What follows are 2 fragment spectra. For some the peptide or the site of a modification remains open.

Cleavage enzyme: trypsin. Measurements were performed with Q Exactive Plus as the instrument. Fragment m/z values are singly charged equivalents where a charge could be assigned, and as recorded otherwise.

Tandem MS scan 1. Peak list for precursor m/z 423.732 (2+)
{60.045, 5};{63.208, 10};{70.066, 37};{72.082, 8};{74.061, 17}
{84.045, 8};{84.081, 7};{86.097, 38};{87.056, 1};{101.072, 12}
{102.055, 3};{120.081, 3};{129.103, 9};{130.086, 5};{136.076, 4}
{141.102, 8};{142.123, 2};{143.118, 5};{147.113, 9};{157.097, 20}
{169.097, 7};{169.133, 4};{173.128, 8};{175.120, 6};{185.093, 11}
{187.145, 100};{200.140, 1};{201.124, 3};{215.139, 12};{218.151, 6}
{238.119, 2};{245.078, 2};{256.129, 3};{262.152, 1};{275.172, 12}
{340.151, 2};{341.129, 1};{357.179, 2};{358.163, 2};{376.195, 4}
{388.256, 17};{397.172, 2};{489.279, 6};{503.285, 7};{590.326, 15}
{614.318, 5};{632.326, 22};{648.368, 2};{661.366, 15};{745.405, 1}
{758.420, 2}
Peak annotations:
m/z 147.11: y1
m/z 218.15: y2
m/z 275.17: y3
m/z 388.26: y4
m/z 503.29: y5
m/z 632.33: y6
m/z 745.41: y7
m/z 215.14: b2
m/z 129.10: y1-H2O
m/z 130.09: y1-NH3
m/z 200.14: y2-H2O
m/z 201.12: y2-NH3
m/z 614.32: y6-H2O
m/z 74.06: a1
m/z 187.15: a2
m/z 245.08: int. ED
m/z 340.15: int. LED-H2O
m/z 357.18: int. DLGA
m/z 358.16: int. LED
m/z 84.05: imm. E-H2O
m/z 84.08: imm. K-NH3
m/z 86.10: imm. L/I
m/z 102.06: imm. E
Candidate peptides: {"TLEDLGAK": "99%"}
Bond coverage: 7 of 7
Neutral mass: 845.449 Da

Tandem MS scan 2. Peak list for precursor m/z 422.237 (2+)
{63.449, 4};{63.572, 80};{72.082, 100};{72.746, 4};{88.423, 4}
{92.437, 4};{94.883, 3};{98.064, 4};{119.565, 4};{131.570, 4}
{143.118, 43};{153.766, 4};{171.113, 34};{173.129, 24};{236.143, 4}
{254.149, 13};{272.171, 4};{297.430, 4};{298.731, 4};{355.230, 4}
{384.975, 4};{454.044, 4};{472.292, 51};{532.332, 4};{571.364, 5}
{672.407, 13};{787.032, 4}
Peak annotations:
m/z 472.29: y4
m/z 171.11: b2
m/z 143.12: a2
m/z 72.08: imm. V
Candidate peptides: {"AVNSVPTR": "70%", "none of these": "30%"}
Neutral mass: 842.459 Da